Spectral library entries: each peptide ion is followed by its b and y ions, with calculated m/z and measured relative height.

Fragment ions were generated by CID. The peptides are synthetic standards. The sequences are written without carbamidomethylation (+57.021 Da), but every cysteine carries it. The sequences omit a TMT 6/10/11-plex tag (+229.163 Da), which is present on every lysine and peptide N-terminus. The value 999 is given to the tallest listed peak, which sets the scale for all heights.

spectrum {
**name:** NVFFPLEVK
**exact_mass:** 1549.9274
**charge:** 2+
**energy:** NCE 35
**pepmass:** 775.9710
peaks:
344.213 | 290 (b1)
376.276 | 210 (y1)
443.282 | 340 (b2)
475.344 | 260 (y2)
590.350 | 559 (b3)
604.387 | 120 (y3)
717.471 | 60 (y4)
737.418 | 739 (b4)
814.524 | 999 (y5)
834.471 | 20 (b5)
947.555 | 70 (b6)
961.592 | 380 (y6)
1076.598 | 200 (b7)
1108.660 | 400 (y7)
1175.666 | 110 (b8)
1207.729 | 120 (y8)
}

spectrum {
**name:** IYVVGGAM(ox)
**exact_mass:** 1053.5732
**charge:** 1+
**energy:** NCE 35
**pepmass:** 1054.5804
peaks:
343.254 | 80 (b1)
351.133 | 10 (y4)
450.202 | 30 (y5)
506.318 | 320 (b2)
549.270 | 10 (y6)
605.386 | 639 (b3)
704.454 | 859 (b4)
712.333 | 60 (y7)
761.476 | 310 (b5)
818.497 | 360 (b6)
889.534 | 999 (b7)
}

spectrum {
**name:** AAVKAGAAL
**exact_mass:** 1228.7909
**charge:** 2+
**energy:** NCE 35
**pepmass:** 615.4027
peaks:
301.207 | 100 (b1)
372.244 | 110 (b2)
414.789 | 210 (b4++)
450.308 | 180 (b5++)
465.303 | 10 (y8++)
471.313 | 90 (b3)
478.818 | 420 (b6++)
514.337 | 999 (b7++)
549.855 | 909 (b8++)
759.493 | 140 (y6)
828.571 | 20 (b4)
858.561 | 90 (y7)
929.598 | 140 (y8)
}

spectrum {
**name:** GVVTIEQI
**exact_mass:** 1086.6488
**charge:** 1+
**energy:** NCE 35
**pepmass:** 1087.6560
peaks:
386.260 | 190 (b2)
485.328 | 340 (b3)
586.376 | 519 (b4)
699.460 | 549 (b5)
828.503 | 999 (b6)
956.561 | 889 (b7)
}

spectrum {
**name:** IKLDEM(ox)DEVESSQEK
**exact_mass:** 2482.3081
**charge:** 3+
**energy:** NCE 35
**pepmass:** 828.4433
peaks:
376.276 | 40 (y1)
464.815 | 130 (b4++)
505.318 | 40 (y2)
529.337 | 20 (b5++)
633.377 | 30 (y3)
660.368 | 80 (b7++)
720.409 | 40 (y4)
724.889 | 90 (b8++)
774.423 | 100 (b9++)
807.441 | 999 (y5)
838.945 | 50 (b10++)
882.461 | 20 (b11++)
928.623 | 10 (b4)
936.484 | 70 (y6)
990.006 | 20 (b13++)
1035.552 | 30 (y7)
1054.527 | 40 (b14++)
1164.595 | 80 (y8)
1555.699 | 20 (y11)
}

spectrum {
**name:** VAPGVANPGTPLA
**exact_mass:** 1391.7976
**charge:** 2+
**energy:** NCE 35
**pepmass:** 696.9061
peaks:
300.192 | 480 (y3)
329.239 | 30 (b1)
400.276 | 90 (b2)
401.239 | 30 (y4)
554.350 | 20 (b4)
555.314 | 669 (y6)
653.418 | 120 (b5)
669.357 | 230 (y7)
724.456 | 210 (b6)
740.394 | 50 (y8)
838.498 | 879 (b7)
839.462 | 290 (y9)
992.573 | 30 (b9)
993.536 | 90 (y11)
1064.573 | 20 (y12)
1093.620 | 999 (b10)
}

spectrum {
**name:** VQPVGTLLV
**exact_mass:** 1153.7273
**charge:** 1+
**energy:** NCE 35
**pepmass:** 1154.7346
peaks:
329.239 | 30 (b1)
457.297 | 310 (b2)
554.350 | 40 (b3)
653.418 | 230 (b4)
698.445 | 120 (y7)
710.440 | 120 (b5)
811.488 | 370 (b6)
826.503 | 60 (y8)
924.572 | 769 (b7)
1037.656 | 999 (b8)
}

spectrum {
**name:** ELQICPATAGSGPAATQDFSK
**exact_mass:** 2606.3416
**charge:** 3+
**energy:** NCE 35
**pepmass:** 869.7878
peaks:
359.213 | 80 (b1)
376.276 | 400 (y1)
427.234 | 100 (y5++)
463.308 | 380 (y2)
472.297 | 90 (b2)
477.758 | 10 (y6++)
513.277 | 30 (y7++)
548.795 | 20 (y8++)
597.322 | 749 (y9++)
600.355 | 230 (b3)
610.376 | 290 (y3)
625.833 | 450 (y10++)
669.349 | 120 (y11++)
697.859 | 380 (y12++)
713.440 | 609 (b4)
725.403 | 639 (y4)
733.378 | 170 (y13++)
783.902 | 80 (y14++)
819.420 | 150 (y15++)
853.462 | 440 (y5)
873.470 | 440 (b5)
947.962 | 90 (y17++)
954.509 | 999 (y6)
970.523 | 30 (b6)
1004.504 | 40 (y18++)
1025.547 | 340 (y7)
1041.560 | 310 (b7)
1068.533 | 30 (y19++)
1096.584 | 30 (y8)
1142.608 | 360 (b8)
1193.636 | 589 (y9)
1213.645 | 709 (b9)
1250.658 | 200 (y10)
1270.666 | 140 (b10)
1337.690 | 50 (y11)
1357.698 | 260 (b11)
1394.711 | 170 (y12)
1414.720 | 390 (b12)
1465.748 | 30 (y13)
1566.796 | 20 (y14)
1582.810 | 60 (b14)
1653.847 | 30 (b15)
}

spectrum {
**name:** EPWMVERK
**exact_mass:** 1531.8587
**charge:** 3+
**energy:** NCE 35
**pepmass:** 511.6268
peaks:
188.642 | 40 (y1++)
266.692 | 350 (y2++)
331.213 | 230 (y3++)
359.213 | 490 (b1)
376.276 | 360 (y1)
380.748 | 40 (y4++)
446.268 | 40 (y5++)
456.266 | 60 (b2)
532.377 | 40 (y2)
539.307 | 30 (y6++)
579.302 | 140 (b7++)
587.834 | 999 (y7++)
642.345 | 320 (b3)
661.419 | 20 (y3)
760.488 | 20 (y4)
773.385 | 380 (b4)
872.454 | 100 (b5)
891.528 | 20 (y5)
1001.496 | 140 (b6)
}

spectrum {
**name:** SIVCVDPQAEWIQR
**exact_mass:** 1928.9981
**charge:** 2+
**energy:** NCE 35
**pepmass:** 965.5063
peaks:
317.202 | 30 (b1)
430.286 | 100 (b2)
529.355 | 60 (b3)
571.783 | 30 (y9++)
602.341 | 80 (y4)
689.385 | 80 (b4)
731.383 | 20 (y5)
788.454 | 80 (b5)
802.421 | 20 (y6)
807.409 | 10 (y13++)
903.481 | 959 (b6)
1027.532 | 999 (y8)
1128.592 | 20 (b8)
1142.559 | 50 (y9)
1241.627 | 30 (y10)
1328.672 | 30 (b10)
1401.658 | 40 (y11)
1500.726 | 30 (y12)
1755.894 | 10 (b13)
}